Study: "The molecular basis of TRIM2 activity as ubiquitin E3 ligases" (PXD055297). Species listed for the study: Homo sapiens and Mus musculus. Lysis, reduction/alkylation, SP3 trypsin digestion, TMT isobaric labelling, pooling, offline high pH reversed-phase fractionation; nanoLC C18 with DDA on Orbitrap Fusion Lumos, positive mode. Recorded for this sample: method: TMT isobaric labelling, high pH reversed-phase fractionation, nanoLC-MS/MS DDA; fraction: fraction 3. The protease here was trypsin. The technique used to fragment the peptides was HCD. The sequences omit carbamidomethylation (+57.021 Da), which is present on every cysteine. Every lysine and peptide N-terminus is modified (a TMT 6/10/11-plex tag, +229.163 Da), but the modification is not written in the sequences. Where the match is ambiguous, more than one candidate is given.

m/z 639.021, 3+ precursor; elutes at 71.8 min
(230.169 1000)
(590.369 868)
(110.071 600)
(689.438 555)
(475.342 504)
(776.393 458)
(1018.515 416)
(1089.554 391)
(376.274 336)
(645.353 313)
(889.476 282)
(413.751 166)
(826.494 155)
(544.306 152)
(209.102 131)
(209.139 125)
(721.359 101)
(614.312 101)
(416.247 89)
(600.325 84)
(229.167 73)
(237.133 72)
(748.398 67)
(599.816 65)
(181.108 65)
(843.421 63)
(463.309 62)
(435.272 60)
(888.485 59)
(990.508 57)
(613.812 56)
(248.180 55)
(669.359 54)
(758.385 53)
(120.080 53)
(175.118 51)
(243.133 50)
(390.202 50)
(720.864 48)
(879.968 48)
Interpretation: WQTMIEAHVDVK
Assignment confidence: almost certain, 99%
Other possibilities: nothing close
Mods: only the fixed ones
Formula: C81[13C]8H141N19[15N]2O23S
Intensity explained: 87%
Cleavages seen: 11 of 11
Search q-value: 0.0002
Fragment annotation:
  230.169 intact tag
  590.369 y3+
  110.071 imm. H
  689.438 y4+
  475.342 y2+
  776.393 b4+
  1018.515 b6+
  1089.554 b7+
  376.274 y1+
  645.353 b3+
  889.476 b5+
  413.751 y5++
  826.494 y5+
  544.306 b2+
  209.102 int(AH)
  209.139 int(HV-CO)
  416.247 b1+
  237.133 int(HV)
  748.398 a4+
  181.108 int(AH-CO)
  613.812 b8++
  758.385 b4-H2O+
  243.133 int(IE)
  720.864 b10++